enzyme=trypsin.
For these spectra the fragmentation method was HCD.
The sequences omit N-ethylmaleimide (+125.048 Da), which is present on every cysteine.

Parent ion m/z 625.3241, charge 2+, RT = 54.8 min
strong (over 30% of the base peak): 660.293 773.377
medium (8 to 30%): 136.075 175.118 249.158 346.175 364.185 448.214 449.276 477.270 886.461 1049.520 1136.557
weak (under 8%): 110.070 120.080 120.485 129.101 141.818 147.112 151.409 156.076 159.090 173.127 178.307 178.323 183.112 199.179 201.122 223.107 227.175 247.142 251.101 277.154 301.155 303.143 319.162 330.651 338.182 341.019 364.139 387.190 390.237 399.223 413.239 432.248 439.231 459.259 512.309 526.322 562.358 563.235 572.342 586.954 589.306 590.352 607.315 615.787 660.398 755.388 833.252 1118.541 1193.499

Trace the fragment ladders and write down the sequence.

Precursor m/z 625.3241 at 2+ works out to 1248.634 Da neutral mass.

y series, C-terminal residue first, counted from water plus a proton (19.018):
y1 175.118: +156.100 = R
y ion 448.214: +273.096 = a gap (could be S + W, in either order)
y ion 563.235: +115.021 = D
y ion 660.293: +97.058 = P
y ion 773.377: +113.084 = L/I
y ion 886.461: +113.084 = L/I
y ion 1049.520: +163.059 = Y
y ion 1136.557: +87.037 = S
Between the last y ion and the whole peptide (MH+): 113.08 = L/I

For the b series, read from the N-terminus and start from a proton (1.007):
b2 201.122: +200.115 = a gap (could be L/I + S, or T + V, in either order)
b3 364.185: +163.063 = Y
b4 477.270: +113.085 = L/I
b5 590.352: +113.082 = L/I

Putting the steps together: LSYLLPD<gap 273.096>R. This is not a full sequence. L = Leu or Ile.

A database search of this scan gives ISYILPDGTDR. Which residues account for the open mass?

GTD accounts for the 273.096 gap (calc. 273.096).
Its calculated mass is 1248.635 Da, and the precursor gives 1248.634.

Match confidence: 99%
Fragment matches:
136.075  immonium Y
173.127  a2
175.118  y1
183.112  b2-H2O
199.179  int IL-CO
201.122  b2
223.107  int SY-CO
227.175  int IL
249.158  int YI-CO
251.101  int SY
277.154  int YI
330.651  y6++
346.175  b3-H2O
364.185  b3
387.190  y7++
390.237  int YIL
448.214  y4
449.276  a4
459.259  b4-H2O
477.270  b4
562.358  a5
563.235  y5
572.342  b5-H2O
590.352  b5
660.293  y6
773.377  y7
886.461  y8
1049.520  y9
1118.541  y10-H2O
1136.557  y10